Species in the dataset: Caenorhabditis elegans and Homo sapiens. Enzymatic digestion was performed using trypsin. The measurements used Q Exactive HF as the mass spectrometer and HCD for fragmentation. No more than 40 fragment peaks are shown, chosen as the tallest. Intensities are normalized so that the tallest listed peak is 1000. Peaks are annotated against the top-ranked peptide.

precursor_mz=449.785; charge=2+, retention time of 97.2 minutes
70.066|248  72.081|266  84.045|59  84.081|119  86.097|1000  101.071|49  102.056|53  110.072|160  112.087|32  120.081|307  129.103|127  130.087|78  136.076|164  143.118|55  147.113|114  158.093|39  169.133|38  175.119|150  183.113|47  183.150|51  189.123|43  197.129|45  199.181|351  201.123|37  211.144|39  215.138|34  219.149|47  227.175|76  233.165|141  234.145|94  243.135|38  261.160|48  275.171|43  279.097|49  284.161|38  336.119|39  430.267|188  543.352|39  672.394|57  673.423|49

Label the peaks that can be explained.
147.113 [y_1+ +K]; 234.145 [y_2+ +S]; 430.267 [y_4+ +PV]; 543.352 [y_5+ +L]; 672.394 [y_6+ +E]; 227.175 [b_2+ +LL]; 129.103 [y_1-H2O+]; 130.087 [y_1-NH3+]; 199.181 [a_2+]; 169.133 [PV-CO internal]; 183.150 [LP-CO internal]; 197.129 [PV internal]; 211.144 [LP internal]; 215.138 [LE-CO internal]; 243.135 [LE internal]; 284.161 [PVS internal]; 70.066 [immonium P]; 72.081 [immonium V]; 84.045 [immonium E-H2O]; 84.081 [immonium K-NH3]; 86.097 [immonium L/I]; 102.056 [immonium E]

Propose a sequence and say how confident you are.
LLELPVSK
Confidence in the match: very strong
Competing matches: none close

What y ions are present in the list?
y1, y2, y4, y5 and y6.

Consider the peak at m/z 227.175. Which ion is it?
It is b_2+ at m/z 227.175: the first 2 residues (LL), charge 1+.